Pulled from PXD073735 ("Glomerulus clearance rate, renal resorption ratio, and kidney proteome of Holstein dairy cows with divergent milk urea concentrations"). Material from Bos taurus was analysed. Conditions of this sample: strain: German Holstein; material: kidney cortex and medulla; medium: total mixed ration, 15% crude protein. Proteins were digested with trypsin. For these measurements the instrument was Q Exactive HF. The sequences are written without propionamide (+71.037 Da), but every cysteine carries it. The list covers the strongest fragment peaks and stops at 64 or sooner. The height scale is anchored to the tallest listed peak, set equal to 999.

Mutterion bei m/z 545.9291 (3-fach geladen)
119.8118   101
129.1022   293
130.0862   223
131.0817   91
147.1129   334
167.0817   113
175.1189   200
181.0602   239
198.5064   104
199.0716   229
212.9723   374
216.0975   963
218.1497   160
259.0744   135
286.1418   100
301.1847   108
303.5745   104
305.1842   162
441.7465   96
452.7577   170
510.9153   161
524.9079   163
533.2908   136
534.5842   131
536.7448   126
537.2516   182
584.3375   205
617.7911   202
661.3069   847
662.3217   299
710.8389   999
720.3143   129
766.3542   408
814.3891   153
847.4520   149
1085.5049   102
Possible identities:
1. SQVSEEEGKEVESAK [high, 99%]
Formula: C66H110N18O30
Theoretical neutral mass: 1634.7635 Da
Precursor mass error: +1.2 ppm
Intensity explained: 59%
Backbone bonds with an ion: 8 of 14
Protein match: Protein 4.1 (EPB41, A0A3Q1LTG0)
Measured neutral mass: 1634.765 Da
Order not shown by the fragments: S1-Q2, G8-E10, V11-E12
What each peak is: 129.1022: y(1)-18, 130.0862: y(1)-17, 147.1129: y(1), 199.0716: b(2)-17, 216.0975: b(2), 218.1497: y(2), 305.1842: y(3), 533.2908: y(5), 617.7911: y(11)^2+, 661.3069: y(12)^2+, 710.8389: y(13)^2+, 766.3542: y(14)-17^2+, 847.4520: y(8)